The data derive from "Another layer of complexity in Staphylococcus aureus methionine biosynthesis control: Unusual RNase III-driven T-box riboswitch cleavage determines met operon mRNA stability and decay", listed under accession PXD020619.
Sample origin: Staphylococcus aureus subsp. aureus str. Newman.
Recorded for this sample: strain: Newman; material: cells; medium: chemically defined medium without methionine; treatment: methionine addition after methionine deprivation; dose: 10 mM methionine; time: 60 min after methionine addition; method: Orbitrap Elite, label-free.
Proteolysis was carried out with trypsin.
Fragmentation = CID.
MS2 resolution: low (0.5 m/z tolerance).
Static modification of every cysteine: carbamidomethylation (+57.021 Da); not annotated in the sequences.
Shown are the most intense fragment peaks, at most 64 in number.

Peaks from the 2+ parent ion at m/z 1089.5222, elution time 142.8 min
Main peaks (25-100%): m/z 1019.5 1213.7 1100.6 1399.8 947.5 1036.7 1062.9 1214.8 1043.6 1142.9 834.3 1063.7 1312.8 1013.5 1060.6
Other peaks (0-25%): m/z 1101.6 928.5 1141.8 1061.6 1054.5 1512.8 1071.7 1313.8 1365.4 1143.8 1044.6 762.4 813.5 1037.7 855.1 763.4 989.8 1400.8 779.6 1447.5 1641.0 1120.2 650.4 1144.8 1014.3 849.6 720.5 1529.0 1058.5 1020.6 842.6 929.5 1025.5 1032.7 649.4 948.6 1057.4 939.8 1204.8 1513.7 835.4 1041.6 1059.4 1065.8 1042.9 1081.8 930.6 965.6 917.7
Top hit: NYIFGALSVLGDDYTNM(+15.99)LR
Est. probability: 90%
PTMs: oxidation on M17; Protein: Oligopeptidase F (pepF, A0A0H3KGB8); Neutral mass: 2177.030 Da; Order taken from the database: Y2-F4, G5-A6, T15-R19
Fragment ions: 650.4 -> y5, 813.5 -> y6, 928.5 -> y7, 1043.6 -> y8, 1100.6 -> y9, 1213.7 -> y10, 1312.8 -> y11, 1399.8 -> y12, 1512.8 -> y13, 1641.0 -> y15, 1032.7 -> y18++, 779.6 -> b7, 965.6 -> b9, 1025.5 -> y8-H2O, 649.4 -> b6-NH3, 762.4 -> b7-NH3, 849.6 -> b8-NH3, 1060.6 -> b10-H2O, 929.5 -> y7 isotope, 1044.6 -> y8 isotope, 1101.6 -> y9 isotope, 1214.8 -> y10 isotope, 1313.8 -> y11 isotope, 1400.8 -> y12 isotope, 1513.7 -> y13 isotope